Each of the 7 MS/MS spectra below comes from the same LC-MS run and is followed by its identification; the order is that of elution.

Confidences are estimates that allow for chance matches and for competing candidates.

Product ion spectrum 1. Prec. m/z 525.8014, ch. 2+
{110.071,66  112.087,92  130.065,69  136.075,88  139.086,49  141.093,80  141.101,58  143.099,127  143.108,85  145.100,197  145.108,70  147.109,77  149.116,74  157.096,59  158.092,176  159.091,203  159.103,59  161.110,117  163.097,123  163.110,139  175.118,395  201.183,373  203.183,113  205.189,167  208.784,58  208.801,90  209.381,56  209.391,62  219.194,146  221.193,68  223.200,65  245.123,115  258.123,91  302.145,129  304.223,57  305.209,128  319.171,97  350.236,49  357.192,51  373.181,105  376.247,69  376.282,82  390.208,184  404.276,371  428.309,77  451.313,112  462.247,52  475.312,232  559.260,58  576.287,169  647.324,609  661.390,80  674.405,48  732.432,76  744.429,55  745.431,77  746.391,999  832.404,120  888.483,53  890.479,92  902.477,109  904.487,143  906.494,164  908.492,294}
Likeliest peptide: [iTRAQ8plex]-VAWAGSR (confident)
Bond coverage: 5 of 6
Measured neutral mass: 1049.588 Da
Fragment annotation:
{110.071,66 [n/a]  112.087,92 [R-NH3 immonium]  130.065,69 [n/a]  136.075,88 [n/a]  139.086,49 [n/a]  141.093,80 [n/a]  141.101,58 [n/a]  143.099,127 [n/a]  143.108,85 [n/a]  145.100,197 [n/a]  145.108,70 [n/a]  147.109,77 [n/a]  149.116,74 [n/a]  157.096,59 [n/a]  158.092,176 [y1-NH3]  159.091,203 [W immonium]  159.103,59 [n/a]  161.110,117 [n/a]  163.097,123 [n/a]  163.110,139 [n/a]  175.118,395 [y1]  201.183,373 [n/a]  203.183,113 [n/a]  205.189,167 [n/a]  208.784,58 [n/a]  208.801,90 [n/a]  209.381,56 [n/a]  209.391,62 [n/a]  219.194,146 [n/a]  221.193,68 [n/a]  223.200,65 [n/a]  245.123,115 [y2-NH3]  258.123,91 [n/a]  302.145,129 [y3-NH3]  304.223,57 [n/a]  305.209,128 [n/a]  319.171,97 [y3]  350.236,49 [n/a]  357.192,51 [n/a]  373.181,105 [y4-NH3]  376.247,69 [n/a]  376.282,82 [a1]  390.208,184 [y4]  404.276,371 [b1]  428.309,77 [n/a]  451.313,112 [n/a]  462.247,52 [n/a]  475.312,232 [b2]  559.260,58 [y5-NH3]  576.287,169 [y5]  647.324,609 [y6]  661.390,80 [b3]  674.405,48 [n/a]  732.432,76 [b4]  744.429,55 [n/a]  745.431,77 [n/a]  746.391,999 [n/a]  832.404,120 [n/a]  888.483,53 [n/a]  890.479,92 [n/a]  902.477,109 [n/a]  904.487,143 [n/a]  906.494,164 [n/a]  908.492,294 [n/a]}

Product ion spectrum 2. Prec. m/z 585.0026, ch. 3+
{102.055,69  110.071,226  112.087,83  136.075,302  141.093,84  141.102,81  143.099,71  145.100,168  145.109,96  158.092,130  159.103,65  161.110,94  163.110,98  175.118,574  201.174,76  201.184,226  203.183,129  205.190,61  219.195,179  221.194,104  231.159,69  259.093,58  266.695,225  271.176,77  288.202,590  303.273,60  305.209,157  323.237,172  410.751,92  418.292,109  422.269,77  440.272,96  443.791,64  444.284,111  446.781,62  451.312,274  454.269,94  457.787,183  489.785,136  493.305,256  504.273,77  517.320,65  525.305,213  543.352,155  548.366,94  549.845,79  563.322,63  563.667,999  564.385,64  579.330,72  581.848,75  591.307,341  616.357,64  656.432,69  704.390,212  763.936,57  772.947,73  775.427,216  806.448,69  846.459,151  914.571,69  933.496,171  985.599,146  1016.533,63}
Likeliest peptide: [iTRAQ8plex]-RVLM[Oxidation]SAALSSELR (confident)
Bond coverage: 9 of 12
Measured neutral mass: 1751.986 Da
Fragment annotation:
{102.055,69 [E immonium]  110.071,226 [n/a]  112.087,83 [R-NH3 immonium]  136.075,302 [n/a]  141.093,84 [n/a]  141.102,81 [n/a]  143.099,71 [n/a]  145.100,168 [n/a]  145.109,96 [n/a]  158.092,130 [y1-NH3]  159.103,65 [n/a]  161.110,94 [n/a]  163.110,98 [n/a]  175.118,574 [y1]  201.174,76 [n/a]  201.184,226 [n/a]  203.183,129 [n/a]  205.190,61 [n/a]  219.195,179 [n/a]  221.194,104 [n/a]  231.159,69 [b1++]  259.093,58 [n/a]  266.695,225 [n/a]  271.176,77 [y2-NH3]  288.202,590 [y2]  303.273,60 [n/a]  305.209,157 [cleaved tag]  323.237,172 [n/a]  410.751,92 [b4++]  418.292,109 [n/a]  422.269,77 [n/a]  440.272,96 [n/a]  443.791,64 [n/a]  444.284,111 [n/a]  446.781,62 [n/a]  451.312,274 [n/a]  454.269,94 [b5++]  457.787,183 [n/a]  489.785,136 [b6++]  493.305,256 [n/a]  504.273,77 [y4]  517.320,65 [n/a]  525.305,213 [b7++]  543.352,155 [b2-NH3]  548.366,94 [n/a]  549.845,79 [n/a]  563.322,63 [n/a]  563.667,999 [p-CH4SO+++]  564.385,64 [n/a]  579.330,72 [p-NH3+++]  581.848,75 [b8++]  591.307,341 [y5]  616.357,64 [b9-H2O++]  656.432,69 [b3-NH3]  704.390,212 [y6]  763.936,57 [n/a]  772.947,73 [n/a]  775.427,216 [y7]  806.448,69 [n/a]  846.459,151 [y8]  914.571,69 [b6-CH4SO]  933.496,171 [y9]  985.599,146 [b7-CH4SO]  1016.533,63 [y10-CH4SO]}

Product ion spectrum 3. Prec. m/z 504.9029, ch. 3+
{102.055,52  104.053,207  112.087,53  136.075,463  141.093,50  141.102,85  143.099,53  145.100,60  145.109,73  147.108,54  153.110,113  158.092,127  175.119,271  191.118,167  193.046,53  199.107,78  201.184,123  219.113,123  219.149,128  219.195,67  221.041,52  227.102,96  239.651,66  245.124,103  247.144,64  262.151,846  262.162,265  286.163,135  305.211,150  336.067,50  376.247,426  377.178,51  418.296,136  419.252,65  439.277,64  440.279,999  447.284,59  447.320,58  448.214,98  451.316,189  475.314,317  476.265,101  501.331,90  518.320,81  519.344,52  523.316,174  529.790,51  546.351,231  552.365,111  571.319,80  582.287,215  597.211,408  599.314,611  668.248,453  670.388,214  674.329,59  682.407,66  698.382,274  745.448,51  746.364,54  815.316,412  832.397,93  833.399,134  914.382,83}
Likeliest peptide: [iTRAQ8plex]-YMVFAC[Methylthio]ADSR (confident)
Bond coverage: 8 of 9
Measured neutral mass: 1511.687 Da
Fragment annotation:
{102.055,52 [n/a]  104.053,207 [M immonium]  112.087,53 [R-NH3 immonium]  136.075,463 [Y immonium]  141.093,50 [n/a]  141.102,85 [n/a]  143.099,53 [n/a]  145.100,60 [n/a]  145.109,73 [n/a]  147.108,54 [n/a]  153.110,113 [n/a]  158.092,127 [y1-NH3]  175.119,271 [y1]  191.118,167 [int FA-CO]  193.046,53 [int AC[Methylthio]-CO]  199.107,78 [n/a]  201.184,123 [n/a]  219.113,123 [int FA]  219.149,128 [int VF-CO]  219.195,67 [n/a]  221.041,52 [int AC[Methylthio]]  227.102,96 [n/a]  239.651,66 [n/a]  245.124,103 [y2-NH3]  247.144,64 [int VF]  262.151,846 [y2]  262.162,265 [n/a]  286.163,135 [n/a]  305.211,150 [cleaved tag]  336.067,50 [int C[Methylthio]AD]  376.247,426 [n/a]  377.178,51 [y3]  418.296,136 [n/a]  419.252,65 [n/a]  439.277,64 [n/a]  440.279,999 [a1]  447.284,59 [n/a]  447.320,58 [n/a]  448.214,98 [y4]  451.316,189 [n/a]  475.314,317 [n/a]  476.265,101 [n/a]  501.331,90 [n/a]  518.320,81 [n/a]  519.344,52 [n/a]  523.316,174 [n/a]  529.790,51 [n/a]  546.351,231 [n/a]  552.365,111 [n/a]  571.319,80 [a2]  582.287,215 [n/a]  597.211,408 [y5]  599.314,611 [b2]  668.248,453 [y6]  670.388,214 [a3]  674.329,59 [n/a]  682.407,66 [n/a]  698.382,274 [b3]  745.448,51 [n/a]  746.364,54 [n/a]  815.316,412 [y7]  832.397,93 [n/a]  833.399,134 [n/a]  914.382,83 [y8]}

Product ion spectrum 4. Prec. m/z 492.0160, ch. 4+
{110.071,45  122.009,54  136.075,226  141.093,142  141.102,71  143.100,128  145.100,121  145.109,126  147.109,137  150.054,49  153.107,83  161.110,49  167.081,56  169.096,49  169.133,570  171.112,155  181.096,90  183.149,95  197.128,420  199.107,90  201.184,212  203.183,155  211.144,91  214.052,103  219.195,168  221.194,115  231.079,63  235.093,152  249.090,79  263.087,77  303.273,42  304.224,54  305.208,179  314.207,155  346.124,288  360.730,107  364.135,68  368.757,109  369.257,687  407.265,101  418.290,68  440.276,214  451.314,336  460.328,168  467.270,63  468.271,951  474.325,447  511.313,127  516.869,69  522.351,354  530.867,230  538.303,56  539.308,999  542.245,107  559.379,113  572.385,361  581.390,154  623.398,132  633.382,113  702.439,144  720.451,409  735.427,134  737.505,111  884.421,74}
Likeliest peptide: [iTRAQ8plex]-YAPVC[Methylthio]ITM[Oxidation]PTAK[iTRAQ8plex] (confident)
Bond coverage: 8 of 11
Measured neutral mass: 1964.035 Da
Fragment annotation:
{110.071,45 [n/a]  122.009,54 [n/a]  136.075,226 [Y immonium]  141.093,142 [n/a]  141.102,71 [n/a]  143.100,128 [n/a]  145.100,121 [n/a]  145.109,126 [n/a]  147.109,137 [n/a]  150.054,49 [n/a]  153.107,83 [n/a]  161.110,49 [n/a]  167.081,56 [n/a]  169.096,49 [n/a]  169.133,570 [n/a]  171.112,155 [n/a]  181.096,90 [n/a]  183.149,95 [n/a]  197.128,420 [n/a]  199.107,90 [n/a]  201.184,212 [n/a]  203.183,155 [n/a]  211.144,91 [n/a]  214.052,103 [n/a]  219.195,168 [n/a]  221.194,115 [n/a]  231.079,63 [n/a]  235.093,152 [n/a]  249.090,79 [n/a]  263.087,77 [n/a]  303.273,42 [n/a]  304.224,54 [n/a]  305.208,179 [cleaved tag]  314.207,155 [n/a]  346.124,288 [int PVC[Methylthio]]  360.730,107 [y4++]  364.135,68 [int C[Methylthio]IT]  368.757,109 [n/a]  369.257,687 [n/a]  407.265,101 [n/a]  418.290,68 [n/a]  440.276,214 [a1]  451.314,336 [y1]  460.328,168 [n/a]  467.270,63 [n/a]  468.271,951 [b1]  474.325,447 [n/a]  511.313,127 [a2]  516.869,69 [n/a]  522.351,354 [y2]  530.867,230 [n/a]  538.303,56 [n/a]  539.308,999 [b2]  542.245,107 [n/a]  559.379,113 [n/a]  572.385,361 [n/a]  581.390,154 [n/a]  623.398,132 [y3]  633.382,113 [n/a]  702.439,144 [y4-H2O]  720.451,409 [y4]  735.427,134 [b4]  737.505,111 [n/a]  884.421,74 [b5]}

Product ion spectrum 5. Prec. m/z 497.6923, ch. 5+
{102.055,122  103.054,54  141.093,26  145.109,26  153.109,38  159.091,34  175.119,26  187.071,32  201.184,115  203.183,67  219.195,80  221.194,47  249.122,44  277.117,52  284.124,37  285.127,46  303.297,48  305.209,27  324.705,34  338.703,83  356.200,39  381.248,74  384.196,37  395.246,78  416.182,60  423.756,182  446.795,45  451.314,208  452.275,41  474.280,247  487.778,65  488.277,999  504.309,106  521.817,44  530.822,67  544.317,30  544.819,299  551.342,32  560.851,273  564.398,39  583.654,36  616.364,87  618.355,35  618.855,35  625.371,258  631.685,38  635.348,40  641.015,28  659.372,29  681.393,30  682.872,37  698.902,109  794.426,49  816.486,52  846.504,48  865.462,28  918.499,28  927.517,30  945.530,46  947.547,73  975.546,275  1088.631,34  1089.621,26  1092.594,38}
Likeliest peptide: [iTRAQ8plex]-RSQLGEIFELDRATLK[iTRAQ8plex] (confident)
Bond coverage: 12 of 15
Measured neutral mass: 2483.425 Da
Fragment annotation:
{102.055,122 [E immonium]  103.054,54 [n/a]  141.093,26 [n/a]  145.109,26 [n/a]  153.109,38 [n/a]  159.091,34 [n/a]  175.119,26 [n/a]  187.071,32 [int GE]  201.184,115 [n/a]  203.183,67 [n/a]  219.195,80 [n/a]  221.194,47 [n/a]  249.122,44 [int FE-CO]  277.117,52 [int FE]  284.124,37 [n/a]  285.127,46 [n/a]  303.297,48 [n/a]  305.209,27 [cleaved tag]  324.705,34 [n/a]  338.703,83 [b3++]  356.200,39 [n/a]  381.248,74 [n/a]  384.196,37 [n/a]  395.246,78 [b4++]  416.182,60 [n/a]  423.756,182 [b5++]  446.795,45 [y5++]  451.314,208 [y1]  452.275,41 [n/a]  474.280,247 [n/a]  487.778,65 [n/a]  488.277,999 [b6++]  504.309,106 [y6++]  521.817,44 [n/a]  530.822,67 [n/a]  544.317,30 [n/a]  544.819,299 [b7++]  551.342,32 [n/a]  560.851,273 [y7++]  564.398,39 [y2]  583.654,36 [b12+++]  616.364,87 [y8-H2O++]  618.355,35 [b8++]  618.855,35 [b8++ M+1]  625.371,258 [y8++]  631.685,38 [n/a]  635.348,40 [n/a]  641.015,28 [b14+++]  659.372,29 [b3-NH3]  681.393,30 [n/a]  682.872,37 [b9++]  698.902,109 [y9++]  794.426,49 [n/a]  816.486,52 [n/a]  846.504,48 [b5]  865.462,28 [n/a]  918.499,28 [n/a]  927.517,30 [n/a]  945.530,46 [n/a]  947.547,73 [a6]  975.546,275 [b6]  1088.631,34 [b7]  1089.621,26 [n/a]  1092.594,38 [n/a]}

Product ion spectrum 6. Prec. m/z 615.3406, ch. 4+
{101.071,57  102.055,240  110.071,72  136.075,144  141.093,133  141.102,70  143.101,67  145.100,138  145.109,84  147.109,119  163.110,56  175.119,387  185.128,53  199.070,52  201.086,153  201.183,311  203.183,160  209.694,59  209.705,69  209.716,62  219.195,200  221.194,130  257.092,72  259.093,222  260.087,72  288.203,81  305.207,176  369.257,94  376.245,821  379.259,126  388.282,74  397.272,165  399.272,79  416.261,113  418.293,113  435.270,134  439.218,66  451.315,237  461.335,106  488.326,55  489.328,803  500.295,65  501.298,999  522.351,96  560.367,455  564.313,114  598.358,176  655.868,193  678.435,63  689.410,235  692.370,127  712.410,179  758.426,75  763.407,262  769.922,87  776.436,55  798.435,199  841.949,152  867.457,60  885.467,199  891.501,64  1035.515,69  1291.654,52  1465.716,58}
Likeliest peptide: [iTRAQ8plex]-ALAESSGDIDK[iTRAQ8plex]AQEFLR (confident)
Bond coverage: 16 of 16
Measured neutral mass: 2457.333 Da
Fragment annotation:
{101.071,57 [Q immonium]  102.055,240 [E immonium]  110.071,72 [n/a]  136.075,144 [n/a]  141.093,133 [n/a]  141.102,70 [n/a]  143.101,67 [n/a]  145.100,138 [n/a]  145.109,84 [n/a]  147.109,119 [n/a]  163.110,56 [n/a]  175.119,387 [y1]  185.128,53 [int LA]  199.070,52 [n/a]  201.086,153 [int AE]  201.183,311 [n/a]  203.183,160 [n/a]  209.694,59 [n/a]  209.705,69 [n/a]  209.716,62 [n/a]  219.195,200 [n/a]  221.194,130 [n/a]  257.092,72 [n/a]  259.093,222 [n/a]  260.087,72 [int SGD]  288.203,81 [y2]  305.207,176 [n/a]  369.257,94 [n/a]  376.245,821 [b1]  379.259,126 [n/a]  388.282,74 [n/a]  397.272,165 [n/a]  399.272,79 [n/a]  416.261,113 [n/a]  418.293,113 [n/a]  435.270,134 [y3]  439.218,66 [n/a]  451.315,237 [n/a]  461.335,106 [a2]  488.326,55 [n/a]  489.328,803 [b2]  500.295,65 [n/a]  501.298,999 [n/a]  522.351,96 [n/a]  560.367,455 [b3]  564.313,114 [y4]  598.358,176 [y7++]  655.868,193 [y8++]  678.435,63 [n/a]  689.410,235 [b4]  692.370,127 [y5]  712.410,179 [y9++]  758.426,75 [b5-H2O]  763.407,262 [y6]  769.922,87 [y10++]  776.436,55 [b5]  798.435,199 [y11++]  841.949,152 [y12++]  867.457,60 [n/a]  885.467,199 [y13++]  891.501,64 [n/a]  1035.515,69 [b8]  1291.654,52 [n/a]  1465.716,58 [n/a]}

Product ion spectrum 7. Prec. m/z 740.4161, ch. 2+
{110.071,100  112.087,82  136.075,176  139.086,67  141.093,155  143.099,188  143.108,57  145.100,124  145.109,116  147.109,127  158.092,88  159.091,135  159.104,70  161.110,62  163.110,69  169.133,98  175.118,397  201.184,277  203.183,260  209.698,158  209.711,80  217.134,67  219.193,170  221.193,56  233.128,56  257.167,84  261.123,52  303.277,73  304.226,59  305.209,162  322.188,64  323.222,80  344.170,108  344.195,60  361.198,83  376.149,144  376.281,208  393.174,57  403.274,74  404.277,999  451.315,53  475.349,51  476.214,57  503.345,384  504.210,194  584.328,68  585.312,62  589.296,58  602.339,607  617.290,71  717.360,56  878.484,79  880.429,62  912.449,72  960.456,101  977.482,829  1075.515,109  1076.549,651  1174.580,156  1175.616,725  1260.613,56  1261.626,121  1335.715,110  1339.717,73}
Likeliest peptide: [iTRAQ8plex]-VVPYDQLWR (confident)
Bond coverage: 7 of 8
Measured neutral mass: 1478.818 Da
Fragment annotation:
{110.071,100 [n/a]  112.087,82 [R-NH3 immonium]  136.075,176 [Y immonium]  139.086,67 [n/a]  141.093,155 [n/a]  143.099,188 [n/a]  143.108,57 [n/a]  145.100,124 [n/a]  145.109,116 [n/a]  147.109,127 [n/a]  158.092,88 [y1-NH3]  159.091,135 [W immonium]  159.104,70 [n/a]  161.110,62 [n/a]  163.110,69 [n/a]  169.133,98 [n/a]  175.118,397 [y1]  201.184,277 [n/a]  203.183,260 [n/a]  209.698,158 [n/a]  209.711,80 [n/a]  217.134,67 [n/a]  219.193,170 [n/a]  221.193,56 [n/a]  233.128,56 [int PY-CO]  257.167,84 [n/a]  261.123,52 [int PY]  303.277,73 [n/a]  304.226,59 [n/a]  305.209,162 [n/a]  322.188,64 [n/a]  323.222,80 [n/a]  344.170,108 [y2-NH3]  344.195,60 [n/a]  361.198,83 [y2]  376.149,144 [int PYD]  376.281,208 [a1]  393.174,57 [n/a]  403.274,74 [n/a]  404.277,999 [b1]  451.315,53 [n/a]  475.349,51 [a2]  476.214,57 [n/a]  503.345,384 [b2]  504.210,194 [int PYDQ]  584.328,68 [y4-H2O]  585.312,62 [y4-NH3]  589.296,58 [n/a]  602.339,607 [y4]  617.290,71 [int PYDQL]  717.360,56 [y5]  878.484,79 [b5]  880.429,62 [y6]  912.449,72 [n/a]  960.456,101 [y7-NH3]  977.482,829 [y7]  1075.515,109 [n/a]  1076.549,651 [y8]  1174.580,156 [n/a]  1175.616,725 [n/a]  1260.613,56 [n/a]  1261.626,121 [n/a]  1335.715,110 [n/a]  1339.717,73 [n/a]}

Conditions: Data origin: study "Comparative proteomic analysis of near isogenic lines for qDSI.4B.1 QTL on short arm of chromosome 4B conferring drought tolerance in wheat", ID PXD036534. This one is from Triticum aestivum. Conditions of this sample: strain: near-isogenic line pair qDSI.4B.1-8; material: flag leaf; time: 7 days after anthesis; fraction: 8. Proteolytic enzyme: trypsin. The mass spectrometer was Q Exactive HF.